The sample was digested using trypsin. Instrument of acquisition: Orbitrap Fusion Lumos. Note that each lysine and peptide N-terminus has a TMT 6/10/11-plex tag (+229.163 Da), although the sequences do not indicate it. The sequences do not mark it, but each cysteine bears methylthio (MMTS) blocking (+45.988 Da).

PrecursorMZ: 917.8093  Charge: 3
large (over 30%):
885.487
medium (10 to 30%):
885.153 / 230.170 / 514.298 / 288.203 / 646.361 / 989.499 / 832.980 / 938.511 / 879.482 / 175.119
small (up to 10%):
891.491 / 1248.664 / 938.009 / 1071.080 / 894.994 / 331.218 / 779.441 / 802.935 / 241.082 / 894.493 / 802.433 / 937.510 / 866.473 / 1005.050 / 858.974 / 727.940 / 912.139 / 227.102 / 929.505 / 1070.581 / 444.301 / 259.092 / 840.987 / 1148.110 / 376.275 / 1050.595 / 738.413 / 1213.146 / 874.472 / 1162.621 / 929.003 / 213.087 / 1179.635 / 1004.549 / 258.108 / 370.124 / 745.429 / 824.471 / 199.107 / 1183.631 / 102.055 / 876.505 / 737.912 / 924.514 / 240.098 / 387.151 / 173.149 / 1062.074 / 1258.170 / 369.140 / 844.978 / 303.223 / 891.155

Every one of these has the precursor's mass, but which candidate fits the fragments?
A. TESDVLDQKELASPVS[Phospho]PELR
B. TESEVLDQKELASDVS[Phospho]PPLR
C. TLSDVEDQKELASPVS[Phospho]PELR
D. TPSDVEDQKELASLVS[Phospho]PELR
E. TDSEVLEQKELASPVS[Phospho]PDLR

The answer is C.

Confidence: 95%
Fragment matches: 102.055 imm(E) | 175.119 y1 | 199.107 internal PE-28 | 227.102 internal PE | 230.170 intact tag | 288.203 y2 | 303.223 a1 | 331.218 b1 | 444.301 b2 | 514.298 y4 | 646.361 b4 | 737.912 b9^2 | 738.413 b9^2 M+1 | 745.429 b5 | 779.441 y7-98 | 802.433 b10^2 | 802.935 b10^2 M+1 | 832.980 y13-98^2 | 858.974 b11^2 | 866.473 y8-98 | 874.472 b6 | 885.153 precursor-98^3 | 885.487 b12-18^2 | 894.493 b12^2 | 894.994 b12^2 M+1 | 912.139 precursor-17^3 | 929.003 b13-18^2 | 929.505 b13-18^2 M+1 | 937.510 y9-98 | 938.009 b13^2 | 938.511 b13^2 M+1 | 989.499 b7 | 1004.549 y16-98^2 | 1005.050 y16-98^2 M+1 | 1050.595 y10-98 | 1070.581 b16-98^2 | 1071.080 b16-98^2 M+1 | 1179.635 y11-98 | 1183.631 b18-98^2